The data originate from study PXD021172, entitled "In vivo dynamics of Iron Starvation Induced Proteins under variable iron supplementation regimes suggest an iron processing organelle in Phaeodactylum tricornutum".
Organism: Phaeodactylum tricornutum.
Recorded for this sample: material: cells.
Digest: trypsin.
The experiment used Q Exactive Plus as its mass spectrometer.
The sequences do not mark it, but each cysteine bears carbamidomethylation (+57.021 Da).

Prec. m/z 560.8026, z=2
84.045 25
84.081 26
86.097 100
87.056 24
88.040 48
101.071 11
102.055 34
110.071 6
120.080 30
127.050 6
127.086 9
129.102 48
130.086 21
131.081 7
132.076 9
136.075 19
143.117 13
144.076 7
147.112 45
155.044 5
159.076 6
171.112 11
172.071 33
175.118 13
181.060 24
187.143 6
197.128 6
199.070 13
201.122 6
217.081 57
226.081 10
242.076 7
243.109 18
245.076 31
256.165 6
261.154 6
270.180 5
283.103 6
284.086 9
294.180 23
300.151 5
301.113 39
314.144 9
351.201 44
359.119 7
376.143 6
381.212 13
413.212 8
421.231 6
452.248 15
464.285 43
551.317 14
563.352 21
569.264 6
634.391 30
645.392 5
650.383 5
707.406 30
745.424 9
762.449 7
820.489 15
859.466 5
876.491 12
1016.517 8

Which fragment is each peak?
* 84.045 = imm. E-H2O
* 84.081 = imm. K-NH3
* 86.097 = imm. L/I
* 87.056 = a1
* 102.055 = imm. E
* 120.080 = imm. F
* 129.102 = y1-H2O
* 130.086 = y1-NH3
* 144.076 = a2
* 147.112 = y1
* 155.044 = b2-NH3
* 172.071 = b2
* 256.165 = internal GVV
* 270.180 = internal IGV
* 283.103 = b3-H2O
* 284.086 = b3-NH3
* 294.180 = y2
* 300.151 = internal GEI
* 301.113 = b3
* 381.212 = y3
* 452.248 = y4
* 551.317 = y5
* 650.383 = y6
* 707.406 = y7
* 820.489 = y8

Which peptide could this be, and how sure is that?
NGEIGVVASFK
Estimated confidence: very high, 99%
Apparently also in the isolation window: DENQAVLGFK/2 at m/z 560.79, with b2 245.076, y3 351.201, b3 359.119, y4 464.285, y5 563.352, y6 634.391, y7 762.449, y8 876.491